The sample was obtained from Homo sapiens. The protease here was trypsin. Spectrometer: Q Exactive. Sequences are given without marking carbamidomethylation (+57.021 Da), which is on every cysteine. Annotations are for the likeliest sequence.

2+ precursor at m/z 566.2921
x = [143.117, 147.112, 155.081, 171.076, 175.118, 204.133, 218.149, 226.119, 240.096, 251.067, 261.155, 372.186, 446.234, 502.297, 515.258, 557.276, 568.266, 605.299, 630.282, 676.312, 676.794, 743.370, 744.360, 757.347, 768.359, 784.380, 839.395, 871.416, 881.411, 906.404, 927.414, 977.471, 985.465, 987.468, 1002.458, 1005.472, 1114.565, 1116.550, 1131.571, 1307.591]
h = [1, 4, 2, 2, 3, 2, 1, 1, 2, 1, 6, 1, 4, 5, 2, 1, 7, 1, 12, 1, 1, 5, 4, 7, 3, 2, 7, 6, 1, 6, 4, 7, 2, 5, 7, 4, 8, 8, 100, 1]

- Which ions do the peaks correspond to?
  147.112 y1
204.133 y2
261.155 y3
502.297 y5
515.258 b4
630.282 b5
743.370 b6
372.186 b6++
871.416 b7
985.465 b9
240.096 b2-H2O
1131.571 p

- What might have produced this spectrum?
  #1 [Acetyl]-SQTRDLQGGK | 0.99

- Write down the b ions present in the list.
  b4, b5, b6, b7 and b9.